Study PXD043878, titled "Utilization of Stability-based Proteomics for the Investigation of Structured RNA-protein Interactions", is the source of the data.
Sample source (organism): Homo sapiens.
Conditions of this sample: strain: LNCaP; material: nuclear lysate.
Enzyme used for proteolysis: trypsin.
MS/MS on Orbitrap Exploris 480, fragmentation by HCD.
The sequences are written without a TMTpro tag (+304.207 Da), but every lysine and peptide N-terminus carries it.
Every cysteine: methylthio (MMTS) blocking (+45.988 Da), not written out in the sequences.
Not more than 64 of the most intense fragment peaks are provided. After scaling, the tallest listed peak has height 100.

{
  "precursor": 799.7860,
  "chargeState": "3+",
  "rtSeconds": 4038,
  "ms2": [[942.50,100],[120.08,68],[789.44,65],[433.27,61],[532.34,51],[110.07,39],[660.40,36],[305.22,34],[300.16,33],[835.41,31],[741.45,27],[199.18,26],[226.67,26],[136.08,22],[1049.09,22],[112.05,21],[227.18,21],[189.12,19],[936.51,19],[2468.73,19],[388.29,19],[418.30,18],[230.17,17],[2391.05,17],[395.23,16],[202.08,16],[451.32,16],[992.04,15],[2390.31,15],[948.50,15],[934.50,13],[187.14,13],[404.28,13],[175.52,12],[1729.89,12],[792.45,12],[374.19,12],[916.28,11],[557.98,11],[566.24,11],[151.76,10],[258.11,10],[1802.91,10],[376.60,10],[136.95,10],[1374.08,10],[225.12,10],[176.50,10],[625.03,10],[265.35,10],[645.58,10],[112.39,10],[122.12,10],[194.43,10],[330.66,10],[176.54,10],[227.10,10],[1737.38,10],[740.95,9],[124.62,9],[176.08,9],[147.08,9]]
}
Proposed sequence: QVQEFLKDGDDVIIIG
ID confidence: 99%
Modifications: only the fixed ones
Elemental formula: C96[13C]14H179N21[15N]4O33
Theoretical neutral mass: 2396.3448 Da
Precursor error: -3.6 ppm
Matched intensity: 40%
Backbone bonds with an ion: 9 of 15
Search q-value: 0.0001
Source protein: Protein disulfide-isomerase A4 (PDIA4, P13667)
Taxon: Homo sapiens
Measured neutral mass: 2396.336 Da
Cleavage: one end was not made by the enzyme
Order not shown by the fragments: L6-K7, D8-D11, I15-G16
Fragment matches: 189.12 [y2 +IG], 433.27 [b1 +Q], 532.34 [b2 +V], 660.40 [b3 +Q], 789.44 [b4 +E], 936.51 [b5 +F], 741.45 [b7^2 +LK], 942.50 [b11^2], 992.04 [b12^2 +V], 120.08 [immonium F], 305.22 [intact tag]